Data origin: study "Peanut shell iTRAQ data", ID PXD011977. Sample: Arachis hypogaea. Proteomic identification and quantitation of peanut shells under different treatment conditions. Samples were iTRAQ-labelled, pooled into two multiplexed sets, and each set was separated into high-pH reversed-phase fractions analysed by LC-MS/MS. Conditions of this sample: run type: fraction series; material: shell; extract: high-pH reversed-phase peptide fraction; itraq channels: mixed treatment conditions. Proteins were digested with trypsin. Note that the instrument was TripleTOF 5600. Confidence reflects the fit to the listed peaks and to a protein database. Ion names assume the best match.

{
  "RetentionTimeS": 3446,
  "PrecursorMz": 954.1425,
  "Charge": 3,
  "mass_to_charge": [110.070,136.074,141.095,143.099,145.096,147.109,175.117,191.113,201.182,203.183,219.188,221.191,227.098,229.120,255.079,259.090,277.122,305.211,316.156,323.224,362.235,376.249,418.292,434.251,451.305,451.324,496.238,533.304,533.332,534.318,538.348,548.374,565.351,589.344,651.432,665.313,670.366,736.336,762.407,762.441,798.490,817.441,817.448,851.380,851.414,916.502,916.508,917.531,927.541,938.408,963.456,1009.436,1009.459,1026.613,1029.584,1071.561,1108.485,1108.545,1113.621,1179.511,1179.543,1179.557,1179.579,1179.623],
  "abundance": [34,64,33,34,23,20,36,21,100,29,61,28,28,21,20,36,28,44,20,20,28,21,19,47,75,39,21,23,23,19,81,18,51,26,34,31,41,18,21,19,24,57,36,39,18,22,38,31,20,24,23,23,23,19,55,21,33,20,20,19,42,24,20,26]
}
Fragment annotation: y(1) (451.324), y(2) (538.348), y(3) (651.432), y(4) (798.490), y(5) (927.541), y(6) (1026.613), b(1) (362.235), b(4) (665.313), b(6) (851.380), b(7) (938.408), b(8) (1009.459), b(9) (1108.545), b(10) (1179.557), imm(Y) (136.074), tag ion (305.211)
Candidate: [iTRAQ8plex]-GMGDAN[Deamidated]SAVAYFEESVEFLSK[iTRAQ8plex]
ID confidence: high, 98%
Other contenders: none
Molecular formula: C113[13C]14H194N28[15N]2O42S; Precursor error: -1.4 ppm; Matched intensity: 25%; Backbone bonds with an ion: 13 of 20; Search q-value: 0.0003; Observed mass: 2859.406 Da; Residues whose order the peaks leave open: M2-D4, A5-N6, Y11-S15